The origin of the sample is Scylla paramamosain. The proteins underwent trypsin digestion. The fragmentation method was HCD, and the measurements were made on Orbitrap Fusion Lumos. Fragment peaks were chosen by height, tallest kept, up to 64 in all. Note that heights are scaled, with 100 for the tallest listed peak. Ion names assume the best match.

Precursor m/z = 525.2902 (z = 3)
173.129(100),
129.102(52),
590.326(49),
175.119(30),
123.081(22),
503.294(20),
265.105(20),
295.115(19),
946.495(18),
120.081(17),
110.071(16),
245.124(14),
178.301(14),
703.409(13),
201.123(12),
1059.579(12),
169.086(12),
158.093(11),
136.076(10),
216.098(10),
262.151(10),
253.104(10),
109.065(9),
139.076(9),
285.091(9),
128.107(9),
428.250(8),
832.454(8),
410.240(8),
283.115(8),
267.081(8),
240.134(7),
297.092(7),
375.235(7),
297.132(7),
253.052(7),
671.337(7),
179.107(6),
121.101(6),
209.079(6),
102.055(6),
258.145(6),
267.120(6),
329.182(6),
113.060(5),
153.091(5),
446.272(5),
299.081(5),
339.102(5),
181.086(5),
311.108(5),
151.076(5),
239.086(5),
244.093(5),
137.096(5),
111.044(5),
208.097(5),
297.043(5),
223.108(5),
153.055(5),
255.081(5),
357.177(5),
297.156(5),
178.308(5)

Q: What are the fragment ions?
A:
* 175.119 = y1 +R
* 262.151 = y2 +S
* 375.235 = y3 +I
* 446.272 = y4 +A
* 503.294 = y5 +G
* 590.326 = y6 +S
* 703.409 = y7 +L
* 832.454 = y8 +E
* 946.495 = y9 +N
* 1059.579 = y10 +L
* 201.123 = b2 +SI
* 258.145 = b3 +G
* 158.093 = y1-NH3
* 245.124 = y2-NH3
* 240.134 = b3-H2O
* 173.129 = a2
* 216.098 = int. SGA
* 244.093 = int. NE
* 329.182 = int. LSGA
* 357.177 = int. LNE
* 428.250 = int. IGEK
* 102.055 = immonium E

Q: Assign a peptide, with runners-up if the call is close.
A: SIGEKLNELSGAISR
Confidence in the match: 99%
Competing matches: -

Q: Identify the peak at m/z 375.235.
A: m/z: 375.235 | Ion: y3 | Description: the last 3 residues (ISR), charge 1+

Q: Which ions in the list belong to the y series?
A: y1, y2, y3, y4, y5, y6, y7, y8, y9 and y10.

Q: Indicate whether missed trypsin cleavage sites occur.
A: 1 altogether: after K5.